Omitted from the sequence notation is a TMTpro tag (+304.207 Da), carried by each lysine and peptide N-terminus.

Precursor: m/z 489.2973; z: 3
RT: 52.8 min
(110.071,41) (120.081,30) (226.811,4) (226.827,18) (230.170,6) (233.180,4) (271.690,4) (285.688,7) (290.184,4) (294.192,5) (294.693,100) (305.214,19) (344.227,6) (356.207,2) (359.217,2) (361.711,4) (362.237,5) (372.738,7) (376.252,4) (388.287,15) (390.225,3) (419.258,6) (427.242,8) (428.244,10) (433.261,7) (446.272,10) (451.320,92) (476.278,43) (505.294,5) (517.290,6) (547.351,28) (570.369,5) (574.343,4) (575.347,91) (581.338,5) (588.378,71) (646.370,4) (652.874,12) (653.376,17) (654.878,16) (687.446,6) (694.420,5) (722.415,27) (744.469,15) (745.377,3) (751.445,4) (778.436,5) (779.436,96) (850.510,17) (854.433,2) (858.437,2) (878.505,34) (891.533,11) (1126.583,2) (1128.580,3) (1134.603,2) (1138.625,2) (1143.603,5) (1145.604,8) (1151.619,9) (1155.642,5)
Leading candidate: GGGVFGVHK (confidence 0.99)
Modifications: only the fixed ones | Monoisotopic mass: 1464.8698 Da | Backbone bonds with an ion: 8 of 8 | From protein: 4-hydroxy-tetrahydrodipicolinate reductase (dapB, Q6MRM8) | Protein's organism: Bdellovibrio bacteriovorus | Observed mass: 1464.870 Da | Residues the ladder does not order: none
Ion assignments: imm H 110.071 | imm F 120.081 | y2²⁺ 294.693 | intact tag 305.214 | y3²⁺ 344.227 | b1 362.237 | y4²⁺ 372.738 | b2 419.258 | y5²⁺ 446.272 | y1 451.320 | b3 476.278 | a4 547.351 | y2-H2O 570.369 | b4 575.347 | y2 588.378 | y3 687.446 | a5 694.420 | b5 722.415 | y4 744.469 | a6 751.445 | b6 779.436 | a7 850.510 | b7 878.505 | y5 891.533

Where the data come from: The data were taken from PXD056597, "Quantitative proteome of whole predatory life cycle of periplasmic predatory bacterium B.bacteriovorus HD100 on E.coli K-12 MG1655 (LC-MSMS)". Taxon: Bdellovibrio bacteriovorus HD100. The sample: strain: HD100 and K-12 MG1655; material: cell pellet; genotype: wild type; medium: Ca/HEPES buffer. Digest: trypsin. The instrument in this experiment was Orbitrap Fusion Lumos.